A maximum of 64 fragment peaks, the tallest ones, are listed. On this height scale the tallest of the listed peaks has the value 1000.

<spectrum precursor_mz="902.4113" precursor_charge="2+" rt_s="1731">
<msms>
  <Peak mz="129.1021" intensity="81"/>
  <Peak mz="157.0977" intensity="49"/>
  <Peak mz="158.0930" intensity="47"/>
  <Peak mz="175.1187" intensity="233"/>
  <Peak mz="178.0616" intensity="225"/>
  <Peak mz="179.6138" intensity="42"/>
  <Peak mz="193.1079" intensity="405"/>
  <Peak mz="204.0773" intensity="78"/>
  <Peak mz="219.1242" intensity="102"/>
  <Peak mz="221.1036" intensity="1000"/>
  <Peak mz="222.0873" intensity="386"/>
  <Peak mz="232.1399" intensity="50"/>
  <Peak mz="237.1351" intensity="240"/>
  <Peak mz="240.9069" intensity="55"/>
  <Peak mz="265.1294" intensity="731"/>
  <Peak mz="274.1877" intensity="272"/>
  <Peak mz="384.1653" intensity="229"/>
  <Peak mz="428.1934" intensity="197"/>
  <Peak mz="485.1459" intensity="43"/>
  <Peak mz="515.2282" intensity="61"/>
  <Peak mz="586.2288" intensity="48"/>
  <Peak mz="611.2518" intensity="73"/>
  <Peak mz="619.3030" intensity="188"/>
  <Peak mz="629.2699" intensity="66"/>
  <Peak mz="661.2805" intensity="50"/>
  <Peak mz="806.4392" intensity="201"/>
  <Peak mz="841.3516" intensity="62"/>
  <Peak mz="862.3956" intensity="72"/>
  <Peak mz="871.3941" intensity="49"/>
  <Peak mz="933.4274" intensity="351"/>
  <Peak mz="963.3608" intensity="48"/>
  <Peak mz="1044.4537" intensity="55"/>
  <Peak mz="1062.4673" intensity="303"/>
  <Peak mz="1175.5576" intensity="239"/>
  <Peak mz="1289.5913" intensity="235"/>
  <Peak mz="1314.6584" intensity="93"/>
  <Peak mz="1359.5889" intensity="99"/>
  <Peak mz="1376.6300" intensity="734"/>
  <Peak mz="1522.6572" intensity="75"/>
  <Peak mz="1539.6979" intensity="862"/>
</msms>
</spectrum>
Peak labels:
| m/z | ion |
|---|---|
| 158.0930 | y1-NH3 |
| 175.1187 | y1 |
| 237.1351 | a2 |
| 265.1294 | b2 |
| 274.1877 | y2 |
| 428.1934 | b3 |
| 515.2282 | b4 |
| 611.2518 | b5-H2O |
| 619.3030 | y5 |
| 629.2699 | b5 |
| 862.3956 | y7 |
| 871.3941 | b7 |
| 933.4274 | y8 |
| 1044.4537 | y9-H2O |
| 1062.4673 | y9 |
| 1175.5576 | y10 |
| 1289.5913 | y11 |
| 1359.5889 | y12-NH3 |
| 1376.6300 | y12 |
| 1522.6572 | y13-NH3 |
| 1539.6979 | y13 |
Proposed peptide: [Delta:H(2)C(2)]-THYSNIEANESEEVR
Assignment confidence: 0.85
Next best: none
Mass error: +0.5 ppm
Precursor neutral mass: 1802.808 Da

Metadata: Protease for the digest: trypsin. Data were collected on Q Exactive HF.